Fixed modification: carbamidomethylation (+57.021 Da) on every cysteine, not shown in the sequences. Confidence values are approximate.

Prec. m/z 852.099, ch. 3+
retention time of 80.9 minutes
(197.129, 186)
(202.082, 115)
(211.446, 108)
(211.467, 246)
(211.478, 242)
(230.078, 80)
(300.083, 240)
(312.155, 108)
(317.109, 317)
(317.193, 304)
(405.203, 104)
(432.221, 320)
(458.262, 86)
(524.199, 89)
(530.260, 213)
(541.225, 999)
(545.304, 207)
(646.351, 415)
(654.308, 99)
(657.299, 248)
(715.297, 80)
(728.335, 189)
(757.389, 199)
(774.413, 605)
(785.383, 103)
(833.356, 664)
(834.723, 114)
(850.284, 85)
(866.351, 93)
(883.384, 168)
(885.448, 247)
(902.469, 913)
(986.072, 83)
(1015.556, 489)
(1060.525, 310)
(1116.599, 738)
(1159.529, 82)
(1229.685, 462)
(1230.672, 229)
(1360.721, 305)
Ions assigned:
y3	317.193
y4	432.221
y5	545.304
y6	646.351
y7	774.413
y8	902.469
y9	1015.556
y10	1116.599
y11	1229.685
y12	1360.721
b3	312.155
b5	541.225
b6	654.308
b8	883.384
y7-NH3	757.389
y8-NH3	885.448
b5-NH3	524.199
b8-NH3	866.351
a2	197.129
int SN	202.082
int ND	230.078
int SND	317.109
Shortlist:
1. (-17.03)-QISNDLNDPTLMLTLQQTLDAAR - 0.99
PTMs: cyclisation to pyroglutamate on the N-terminus; Chemical formula: C108H180N30O39S; Cleavages seen: 14 of 22; From protein: Ycf22 protein (ycf22, P73029); Residues: 325-347; Taxon: Synechocystis sp.

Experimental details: The sample was prepared from Synechocystis sp. PCC 6803 substr. GT-I. Experimental condition: strain: PCC 6803 substrain GT-I; material: cells; medium: BG-11; setting: turbidostat photobioreactor, artificial day-night light regime, 7% CO2. The protease used was trypsin. Instrument: Q Exactive HF (fragmentation by HCD).